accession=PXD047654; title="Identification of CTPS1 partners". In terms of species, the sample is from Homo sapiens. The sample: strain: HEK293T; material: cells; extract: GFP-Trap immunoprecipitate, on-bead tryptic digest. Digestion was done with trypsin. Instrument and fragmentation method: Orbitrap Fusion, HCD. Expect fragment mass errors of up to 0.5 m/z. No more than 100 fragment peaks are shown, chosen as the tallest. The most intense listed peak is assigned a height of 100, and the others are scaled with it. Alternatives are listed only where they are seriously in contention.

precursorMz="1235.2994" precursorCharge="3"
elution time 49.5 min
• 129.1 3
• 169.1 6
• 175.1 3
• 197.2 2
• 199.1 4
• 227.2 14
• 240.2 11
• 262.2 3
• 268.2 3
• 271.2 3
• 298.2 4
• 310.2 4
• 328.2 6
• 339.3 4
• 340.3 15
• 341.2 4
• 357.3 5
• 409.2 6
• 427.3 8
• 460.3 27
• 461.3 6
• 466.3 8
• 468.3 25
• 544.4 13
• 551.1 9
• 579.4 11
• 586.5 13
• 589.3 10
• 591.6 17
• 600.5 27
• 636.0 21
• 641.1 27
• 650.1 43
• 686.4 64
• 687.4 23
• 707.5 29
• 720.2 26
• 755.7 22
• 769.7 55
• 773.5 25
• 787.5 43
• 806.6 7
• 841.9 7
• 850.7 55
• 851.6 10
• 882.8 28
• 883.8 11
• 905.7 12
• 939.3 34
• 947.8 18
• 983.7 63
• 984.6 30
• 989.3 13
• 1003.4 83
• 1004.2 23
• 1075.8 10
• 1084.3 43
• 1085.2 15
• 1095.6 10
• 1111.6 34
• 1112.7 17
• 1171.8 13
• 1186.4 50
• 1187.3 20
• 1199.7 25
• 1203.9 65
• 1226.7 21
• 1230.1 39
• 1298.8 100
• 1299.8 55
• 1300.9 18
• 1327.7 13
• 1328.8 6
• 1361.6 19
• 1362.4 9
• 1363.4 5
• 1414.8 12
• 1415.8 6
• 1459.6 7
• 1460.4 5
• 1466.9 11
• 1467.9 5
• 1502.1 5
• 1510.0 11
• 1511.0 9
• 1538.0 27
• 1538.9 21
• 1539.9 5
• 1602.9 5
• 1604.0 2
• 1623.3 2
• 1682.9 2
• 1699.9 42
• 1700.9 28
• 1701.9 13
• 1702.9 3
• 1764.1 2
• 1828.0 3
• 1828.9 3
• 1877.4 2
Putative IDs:
1. NRSSVKTPETVVPAAPELQPSTSTDQPVTPEPTSR, 0.99
Modified residues: none
Formula: C157H259N45O58
Calculated monoisotopic mass: 3702.8701 Da
Explained intensity: 69%
Bond coverage: 23 of 34
Protein: Mediator of DNA damage checkpoint protein 1 (MDC1, Q14676)
Measured neutral mass: 3702.876 Da
Order not shown by the fragments: N1-R2, S3-V5, K6-T7, P8-T10, P13-A14, P16-E17, S21-T22, P27-V28, P32-T33
Peak labels:
y1 175.1
y2 262.2
b2 271.2
b3-H2O 340.3
b4-H2O 427.3
y4 460.3
y4 isotope 461.3
b5 544.4
b10++ 551.1
y5 589.3
b11++ 600.5
b12++ 650.1
y6 686.4
y6 isotope 687.4
b15++ 769.7
b7 773.5
y7 787.5
y16++ 850.7
b17++ 882.8
y17-H2O++ 905.7
b18++ 939.3
y9 983.7
y9 isotope 984.6
b19++ 1003.4
y20++ 1084.3
y10 1111.6
y10 isotope 1112.7
a11 1171.8
b11 1199.7
y23++ 1203.9
y11 1226.7
b12 1298.8
b12 isotope 1299.8
y12 1327.7
y12 isotope 1328.8
b26++ 1361.6
y13 1414.8
y13 isotope 1415.8
b28++ 1459.6
b14 1466.9
b14 isotope 1467.9
b29++ 1510.0
b15 1538.0
b15 isotope 1538.9
y15 1602.9
y15 isotope 1604.0
y16-NH3 1682.9
y16 1699.9
y16 isotope 1700.9
b17 1764.1
y17 1828.0
y17 isotope 1828.9